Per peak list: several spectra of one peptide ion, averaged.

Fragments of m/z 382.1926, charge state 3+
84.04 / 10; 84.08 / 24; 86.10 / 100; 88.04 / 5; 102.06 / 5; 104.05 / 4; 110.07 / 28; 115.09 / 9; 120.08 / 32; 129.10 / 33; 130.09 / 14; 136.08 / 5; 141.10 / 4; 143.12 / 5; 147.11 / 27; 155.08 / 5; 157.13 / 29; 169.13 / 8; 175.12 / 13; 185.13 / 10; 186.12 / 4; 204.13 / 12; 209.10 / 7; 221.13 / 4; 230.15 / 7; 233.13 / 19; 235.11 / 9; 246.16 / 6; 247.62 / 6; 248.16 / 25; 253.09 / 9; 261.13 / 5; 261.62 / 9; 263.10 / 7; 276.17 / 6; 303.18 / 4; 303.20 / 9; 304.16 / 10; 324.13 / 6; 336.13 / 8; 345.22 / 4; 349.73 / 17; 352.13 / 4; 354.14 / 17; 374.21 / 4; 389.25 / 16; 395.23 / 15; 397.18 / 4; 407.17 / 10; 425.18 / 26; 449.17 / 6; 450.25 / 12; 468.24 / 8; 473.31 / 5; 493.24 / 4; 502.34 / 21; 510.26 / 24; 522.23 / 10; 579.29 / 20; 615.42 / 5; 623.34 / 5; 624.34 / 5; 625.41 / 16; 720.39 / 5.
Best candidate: TDHAPLDFTK, confident, 99%
PTMs: none | Organism: Escherichia coli | Order not shown by the fragments: T1-H3
Explained peaks:
147.11,y1
248.16,y2
395.23,y3
510.26,y4
623.34,y5
720.39,y6
354.14,b3
425.18,b4
522.23,b5
261.62,b5^2
129.10,y1-H2O
130.09,y1-NH3
230.15,y2-H2O
336.13,b3-H2O
407.17,b4-H2O
397.18,a4
209.10,internal HA
235.11,internal DF-CO
253.09,internal DH
263.10,internal DF
324.13,internal DHA
84.08,K-NH3 immonium
86.10,L/I immonium
88.04,D immonium
110.07,H immonium
120.08,F immonium

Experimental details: Origin (species): Escherichia coli. Ions fragmented via HCD.